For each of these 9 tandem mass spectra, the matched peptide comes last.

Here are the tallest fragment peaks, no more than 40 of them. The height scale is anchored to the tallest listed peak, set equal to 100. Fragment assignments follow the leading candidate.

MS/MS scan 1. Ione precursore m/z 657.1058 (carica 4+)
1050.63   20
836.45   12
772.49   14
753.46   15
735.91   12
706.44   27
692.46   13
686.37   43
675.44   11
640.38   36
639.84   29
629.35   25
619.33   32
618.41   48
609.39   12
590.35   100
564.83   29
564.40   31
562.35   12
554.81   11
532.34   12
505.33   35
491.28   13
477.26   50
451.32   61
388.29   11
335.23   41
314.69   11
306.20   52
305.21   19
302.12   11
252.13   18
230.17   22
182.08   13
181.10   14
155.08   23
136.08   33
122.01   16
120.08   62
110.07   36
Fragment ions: 451.32: y1; 564.40: y2; 692.46: y3; 564.83: b4^2; 629.35: b5^2; 686.37: b6^2; 735.91: b7^2; 836.45: b9^2; 675.44: y3-17; 619.33: y8-17^2; 120.08: imm. F; 305.21: tag ion
Leading candidate: (tmtpro)-FDEK(tmtpro)ENVSNC(mmts)IQLK(tmtpro)
Estimated probability: 0.99
Precursor mass error: -7.0 ppm
Stretches of unproven order: F1-K4, S8-N9, C10-I11

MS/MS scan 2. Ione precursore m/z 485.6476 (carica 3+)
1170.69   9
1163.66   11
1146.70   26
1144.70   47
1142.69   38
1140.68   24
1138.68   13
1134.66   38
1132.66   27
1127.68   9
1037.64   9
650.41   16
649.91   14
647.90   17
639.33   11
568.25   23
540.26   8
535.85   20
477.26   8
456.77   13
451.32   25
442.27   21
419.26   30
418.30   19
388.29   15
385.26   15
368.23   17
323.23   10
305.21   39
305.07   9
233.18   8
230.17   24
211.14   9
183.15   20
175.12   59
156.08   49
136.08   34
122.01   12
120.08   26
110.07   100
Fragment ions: 175.12: y1; 385.26: y3; 1037.64: y6; 418.30: b1; 535.85: b4^2; 368.23: y3-17; 136.08: imm. Y; 305.21: tag ion
Leading candidate: (tmtpro)-LYGK(tmtpro)PIR
Estimated probability: 0.85
Could also be: anything else - 0.15
Precursor mass error: -3.9 ppm
Stretches of unproven order: Y2-K4, P5-I6

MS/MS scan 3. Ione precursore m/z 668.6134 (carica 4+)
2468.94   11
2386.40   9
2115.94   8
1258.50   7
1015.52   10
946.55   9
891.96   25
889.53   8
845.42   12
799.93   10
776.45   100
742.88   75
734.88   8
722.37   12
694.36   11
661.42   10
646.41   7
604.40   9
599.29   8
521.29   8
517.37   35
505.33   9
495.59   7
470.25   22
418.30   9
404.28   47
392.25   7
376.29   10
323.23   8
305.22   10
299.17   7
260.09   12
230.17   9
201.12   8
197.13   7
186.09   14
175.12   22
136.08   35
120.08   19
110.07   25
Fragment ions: 175.12: y1; 470.25: y4; 599.29: y5; 845.42: y7; 694.36: y12^2; 742.88: y13^2; 495.59: y13^3; 891.96: y16^2; 404.28: b1; 517.37: b2; 604.40: b3; 661.42: b4; 776.45: b5; 889.53: b6; 946.55: b7; 376.29: a1; 186.09: internal GQ; 201.12: internal LS; 260.09: internal SGD; 299.17: internal LGQ; 110.07: imm. H; 120.08: imm. F; 305.22: tag ion
Leading candidate: (tmtpro)-VLSGDLGQLPTGIRDFVEHSAR
Estimated probability: 0.99
Precursor mass error: -6.3 ppm
Stretches of unproven order: Q8-L9, T11-D15, F16-V17, H19-A21

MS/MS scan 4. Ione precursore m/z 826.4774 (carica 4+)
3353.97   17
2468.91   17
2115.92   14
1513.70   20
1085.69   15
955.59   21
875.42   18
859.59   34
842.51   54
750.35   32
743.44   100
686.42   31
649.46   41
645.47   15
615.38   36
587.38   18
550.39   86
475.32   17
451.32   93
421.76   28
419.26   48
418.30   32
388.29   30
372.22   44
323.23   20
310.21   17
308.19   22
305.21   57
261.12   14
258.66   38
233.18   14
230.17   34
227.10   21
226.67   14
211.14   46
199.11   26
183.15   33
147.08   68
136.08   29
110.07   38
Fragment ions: 451.32: y1; 550.39: y2; 649.46: y3; 859.59: y5; 1085.69: y7; 419.26: b2; 615.38: b4; 743.44: b5; 842.51: b6; 955.59: b7; 587.38: a4; 310.21: internal PLV; 305.21: tag ion
Leading candidate: (tmtpro)-GGPVQVLEDEELK(tmtpro)SQPEPLVVK(tmtpro)
Estimated probability: 0.90
Precursor mass error: -4.5 ppm
Stretches of unproven order: G1-G2, P3-V4, E8-Q15, P16-E17, P18-L19

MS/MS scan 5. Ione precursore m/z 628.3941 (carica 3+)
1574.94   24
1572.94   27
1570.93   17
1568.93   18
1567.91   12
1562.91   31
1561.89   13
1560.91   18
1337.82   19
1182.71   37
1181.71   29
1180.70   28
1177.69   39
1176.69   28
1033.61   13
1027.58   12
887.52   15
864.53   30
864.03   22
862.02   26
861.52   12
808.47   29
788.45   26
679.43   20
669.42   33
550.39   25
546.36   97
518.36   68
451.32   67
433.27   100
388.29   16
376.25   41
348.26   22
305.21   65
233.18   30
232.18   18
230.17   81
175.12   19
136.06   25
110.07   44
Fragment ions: 451.32: y1; 550.39: y2; 679.43: y3; 808.47: y4; 1337.82: y6; 669.42: y6^2; 376.25: b1; 433.27: b2; 546.36: b3; 348.26: a1; 518.36: a3; 788.45: internal PK(tmtpro)EE; 887.52: internal PK(tmtpro)EEV; 305.21: tag ion
Leading candidate: (tmtpro)-AGIPK(tmtpro)EEVK(tmtpro)
Estimated probability: 0.99
Precursor mass error: -5.6 ppm
Stretches of unproven order: P4-K5

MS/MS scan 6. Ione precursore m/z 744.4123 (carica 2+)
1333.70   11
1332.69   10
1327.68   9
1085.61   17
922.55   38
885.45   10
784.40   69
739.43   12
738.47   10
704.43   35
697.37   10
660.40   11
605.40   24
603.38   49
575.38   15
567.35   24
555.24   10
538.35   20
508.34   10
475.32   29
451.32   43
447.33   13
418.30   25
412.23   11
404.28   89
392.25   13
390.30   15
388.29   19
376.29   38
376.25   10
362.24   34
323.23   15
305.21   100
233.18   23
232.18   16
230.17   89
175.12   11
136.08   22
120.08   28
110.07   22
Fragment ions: 451.32: y1; 508.34: y2; 605.40: y3; 418.30: b1; 390.30: a1; 305.21: tag ion
Leading candidate: (tmtpro)-ITGC(mmts)ASPGK(tmtpro)
Estimated probability: 0.90
Precursor mass error: -2.2 ppm
Stretches of unproven order: T2-S6

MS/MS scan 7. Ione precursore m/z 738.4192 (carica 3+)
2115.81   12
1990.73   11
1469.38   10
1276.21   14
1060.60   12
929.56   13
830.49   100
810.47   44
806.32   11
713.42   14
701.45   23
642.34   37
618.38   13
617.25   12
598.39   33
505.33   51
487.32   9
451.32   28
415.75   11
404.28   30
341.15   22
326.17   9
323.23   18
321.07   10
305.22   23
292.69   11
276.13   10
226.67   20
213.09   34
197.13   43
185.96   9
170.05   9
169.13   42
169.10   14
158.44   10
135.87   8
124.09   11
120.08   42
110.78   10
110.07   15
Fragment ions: 451.32: y1; 598.39: y2; 713.42: y3; 810.47: y4; 404.28: b1; 505.33: b2; 701.45: b4; 830.49: b5; 929.56: b6; 1060.60: b7; 487.32: b2-18; 169.13: internal PV-28; 197.13: internal PV; 213.09: internal PD; 326.17: internal PVE; 120.08: imm. F; 305.22: tag ion
Leading candidate: (tmtpro)-VTPVEVMPVFPDFK(tmtpro)
Estimated probability: 0.99
Precursor mass error: -4.8 ppm
Stretches of unproven order: P3-V4, P8-F10

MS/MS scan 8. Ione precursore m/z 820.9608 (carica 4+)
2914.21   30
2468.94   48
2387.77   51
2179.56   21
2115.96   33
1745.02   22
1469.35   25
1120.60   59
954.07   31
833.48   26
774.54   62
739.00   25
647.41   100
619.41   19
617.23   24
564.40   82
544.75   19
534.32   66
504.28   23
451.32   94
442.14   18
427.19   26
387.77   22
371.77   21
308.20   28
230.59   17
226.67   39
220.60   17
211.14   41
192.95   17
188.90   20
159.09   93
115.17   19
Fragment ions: 451.32: y1; 564.40: y2; 774.54: y4; 387.77: y4^2; 534.32: b2; 647.41: b3; 833.48: b4; 1120.60: b7; 619.41: a3; 211.14: internal PL; 308.20: internal PPL; 427.19: internal PSQN; 159.09: imm. W
Leading candidate: (tmtpro)-TQLWASEPGTPPLPTSLPSQNPILK(tmtpro)
Estimated probability: 0.90
Precursor mass error: -6.8 ppm
Stretches of unproven order: T1-Q2, A5-E7, P8-N21, P22-I23

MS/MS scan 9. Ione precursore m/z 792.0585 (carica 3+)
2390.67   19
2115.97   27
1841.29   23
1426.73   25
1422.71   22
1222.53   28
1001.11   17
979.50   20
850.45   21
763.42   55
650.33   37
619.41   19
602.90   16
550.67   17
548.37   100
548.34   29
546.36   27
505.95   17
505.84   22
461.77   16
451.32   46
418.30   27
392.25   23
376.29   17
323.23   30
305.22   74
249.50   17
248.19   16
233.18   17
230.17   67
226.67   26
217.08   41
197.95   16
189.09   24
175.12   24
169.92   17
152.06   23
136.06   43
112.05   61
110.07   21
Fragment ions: 451.32: y1; 548.37: y2; 619.41: y3; 392.25: b1; 650.33: b3; 763.42: b4; 850.45: b5; 979.50: b6; 305.22: tag ion
Leading candidate: (tmtpro)-SEEISESESEETNAPK(tmtpro)
Estimated probability: 0.99
Precursor mass error: -6.0 ppm
Stretches of unproven order: S7-N13

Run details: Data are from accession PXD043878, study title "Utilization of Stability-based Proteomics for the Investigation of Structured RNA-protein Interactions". organism=Homo sapiens. The sample: strain: LNCaP; material: nuclear lysate. Proteins were proteolysed with trypsin. Spectra were acquired by HCD fragmentation; the instrument was Orbitrap Exploris 480.